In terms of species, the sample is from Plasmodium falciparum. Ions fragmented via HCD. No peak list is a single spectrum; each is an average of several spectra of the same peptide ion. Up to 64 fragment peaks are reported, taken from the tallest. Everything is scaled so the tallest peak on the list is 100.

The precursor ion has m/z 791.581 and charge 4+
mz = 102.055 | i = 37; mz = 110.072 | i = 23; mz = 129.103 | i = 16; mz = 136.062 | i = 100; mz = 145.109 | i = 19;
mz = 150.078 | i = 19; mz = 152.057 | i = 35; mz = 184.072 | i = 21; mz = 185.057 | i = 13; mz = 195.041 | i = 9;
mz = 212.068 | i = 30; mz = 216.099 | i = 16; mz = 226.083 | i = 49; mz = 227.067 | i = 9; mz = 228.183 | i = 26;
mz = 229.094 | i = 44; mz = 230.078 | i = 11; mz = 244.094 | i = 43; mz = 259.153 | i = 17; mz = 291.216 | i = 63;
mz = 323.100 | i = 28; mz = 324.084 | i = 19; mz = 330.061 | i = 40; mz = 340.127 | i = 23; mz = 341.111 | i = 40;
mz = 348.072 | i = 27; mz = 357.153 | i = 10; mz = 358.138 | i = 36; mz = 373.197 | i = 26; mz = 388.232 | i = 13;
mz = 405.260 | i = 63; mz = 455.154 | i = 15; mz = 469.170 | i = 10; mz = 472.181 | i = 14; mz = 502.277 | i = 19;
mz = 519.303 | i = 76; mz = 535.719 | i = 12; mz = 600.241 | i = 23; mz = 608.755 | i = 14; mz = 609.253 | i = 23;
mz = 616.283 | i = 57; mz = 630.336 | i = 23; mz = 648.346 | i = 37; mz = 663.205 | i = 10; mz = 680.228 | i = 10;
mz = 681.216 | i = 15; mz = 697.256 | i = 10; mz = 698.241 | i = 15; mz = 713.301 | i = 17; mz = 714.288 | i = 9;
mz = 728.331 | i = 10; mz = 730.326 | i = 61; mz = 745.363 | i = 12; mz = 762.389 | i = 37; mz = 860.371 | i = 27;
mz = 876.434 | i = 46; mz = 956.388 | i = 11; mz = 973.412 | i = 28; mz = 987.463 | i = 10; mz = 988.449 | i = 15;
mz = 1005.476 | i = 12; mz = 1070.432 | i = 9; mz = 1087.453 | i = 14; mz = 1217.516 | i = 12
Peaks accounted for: 291.216 [y1] | 405.260 [y2] | 519.303 [y3] | 648.346 [y4] | 762.389 [y5] | 876.434 [y6] | 1005.476 [y7] | 860.371 [y13++] | 259.153 [b1] | 373.197 [b2] | 616.283 [b4] | 730.326 [b5] | 973.412 [b7] | 1087.453 [b8] | 388.232 [y2-NH3] | 502.277 [y3-NH3] | 630.336 [y4-H2O] | 745.363 [y5-NH3] | 987.463 [y7-H2O] | 988.449 [y7-NH3] | 713.301 [b5-NH3] | 956.388 [b7-NH3] | 1070.432 [b8-NH3] | 216.099 [NE-CO internal] | 226.083 [NE-H2O internal] | 229.094 [NN internal] | 244.094 [NE internal] | 340.127 [NEN-H2O internal] | 358.138 [NEN internal] | 472.181 [NENN internal] | 102.055 [immonium E] | 145.109 [cleaved tag]
First choice: (itraq4)-NNENNENNENNENNENNENNENNK(itraq4), probability 99%
Monoisotopic mass: 3162.2946 Da; Matched intensity: 59%; Bonds covered: 14 of 23; Order not shown by the fragments: E3-N4, E6-N7, E9-N11, E12-N17